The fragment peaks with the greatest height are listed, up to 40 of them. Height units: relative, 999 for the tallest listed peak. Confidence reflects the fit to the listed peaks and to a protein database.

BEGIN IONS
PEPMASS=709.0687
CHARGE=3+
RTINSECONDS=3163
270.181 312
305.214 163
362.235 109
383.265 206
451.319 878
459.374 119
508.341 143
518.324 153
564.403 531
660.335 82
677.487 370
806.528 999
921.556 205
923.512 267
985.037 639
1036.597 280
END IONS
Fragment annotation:
- 451.319: y1 +K[TMTpro]
- 564.403: y2 +L
- 677.487: y3 +I
- 806.528: y4 +E
- 921.556: y5 +D
- 362.235: b1 +[TMTpro]-G
- 518.324: b3 +GV
- 660.335: b9²⁺
- 305.214: intact tag
Top candidate: [TMTpro]-GGVWRNTEDEILK[TMTpro] [0.99]
PTMs: a TMTpro tag on the N-terminus and a TMTpro tag on K13
Elemental formula: C82[13C]14H155N21[15N]4O28
Backbone bonds with an ion: 7 of 12
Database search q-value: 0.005
Species: Homo sapiens

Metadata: The sample was taken from Homo sapiens. Conditions of this sample: run type: fraction series; extract: whole proteome (no phospho-enrichment); tmt channels: vehicle (DMSO) or ALK inhibitor (AL1), monoculture or coculture with fibroblasts, 4 replicates each; fraction: 14. Digestion enzyme: trypsin. Measurements were performed with Q Exactive as the instrument.